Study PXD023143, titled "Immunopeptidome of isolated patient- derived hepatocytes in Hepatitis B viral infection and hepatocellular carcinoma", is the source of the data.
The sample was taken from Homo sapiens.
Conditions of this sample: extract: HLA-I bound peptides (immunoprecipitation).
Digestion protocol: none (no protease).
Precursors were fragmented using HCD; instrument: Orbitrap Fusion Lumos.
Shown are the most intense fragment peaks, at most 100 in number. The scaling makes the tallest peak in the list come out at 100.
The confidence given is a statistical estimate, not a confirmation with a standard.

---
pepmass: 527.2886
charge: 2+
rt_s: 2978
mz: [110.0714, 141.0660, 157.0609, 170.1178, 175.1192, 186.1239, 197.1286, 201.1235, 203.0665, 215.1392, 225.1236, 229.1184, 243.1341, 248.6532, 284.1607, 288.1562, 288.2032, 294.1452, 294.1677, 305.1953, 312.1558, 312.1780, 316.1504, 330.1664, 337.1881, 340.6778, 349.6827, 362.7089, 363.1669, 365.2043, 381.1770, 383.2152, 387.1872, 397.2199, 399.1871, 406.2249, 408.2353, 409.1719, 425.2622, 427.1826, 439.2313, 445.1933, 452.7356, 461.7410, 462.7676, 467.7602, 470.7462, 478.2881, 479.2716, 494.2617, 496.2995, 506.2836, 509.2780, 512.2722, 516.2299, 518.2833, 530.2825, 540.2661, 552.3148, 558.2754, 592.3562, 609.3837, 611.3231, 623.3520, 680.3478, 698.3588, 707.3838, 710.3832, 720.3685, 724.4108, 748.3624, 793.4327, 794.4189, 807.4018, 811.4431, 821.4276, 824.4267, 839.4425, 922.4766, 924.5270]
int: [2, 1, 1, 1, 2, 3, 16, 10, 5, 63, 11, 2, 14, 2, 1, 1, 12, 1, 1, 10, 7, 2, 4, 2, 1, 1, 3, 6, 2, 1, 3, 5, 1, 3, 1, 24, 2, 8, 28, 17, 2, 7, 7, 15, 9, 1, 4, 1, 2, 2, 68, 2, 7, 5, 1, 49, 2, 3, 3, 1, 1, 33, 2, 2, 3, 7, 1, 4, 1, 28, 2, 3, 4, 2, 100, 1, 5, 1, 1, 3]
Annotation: 110.0714 is imm(H); 201.1235 is internal-LS; 203.0665 is internal-SD; 215.1392 is a2+; 225.1236 is b2-H2O+; 229.1184 is internal-DI; 243.1341 is b2+; 248.6532 is y4++; 288.2032 is y2+; 294.1677 is internal-HR; 305.1953 is y5++; 312.1558 is b3-H2O+; 316.1504 is internal-LSD; 330.1664 is b3+; 362.7089 is y6++; 365.2043 is internal-AHR; 387.1872 is internal-SDIA; 397.2199 is y7-H2O++; 406.2249 is y7++; 408.2353 is y3-NH3+; 425.2622 is y3+; 427.1826 is b4-H2O+; 445.1933 is b4+; 452.7356 is b8-H2O++; 461.7410 is b8++; 462.7676 is y8++; 478.2881 is y4-H2O+; 479.2716 is y4-NH3+; 496.2995 is y4+; 518.2833 is p-H2O++; 530.2825 is a5+; 540.2661 is b5-H2O+; 558.2754 is b5+; 592.3562 is y5-NH3+; 609.3837 is y5+; 707.3838 is y6-NH3+; 724.4108 is y6+; 748.3624 is b7-H2O+; 793.4327 is y7-H2O+; 794.4189 is y7-NH3+; 811.4431 is y7+; 922.4766 is b8+; 924.5270 is y8+
Sequence: ELSDIAHRI [99%]
Modifications: none; Theoretical neutral mass: 1052.5615 Da; Share of listed intensity explained: 84%; Bonds covered: 8 of 8; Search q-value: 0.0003; Source protein: Fructose-bisphosphate aldolase A (ALDOA, P04075); Species: Homo sapiens; Neutral mass: 1052.563 Da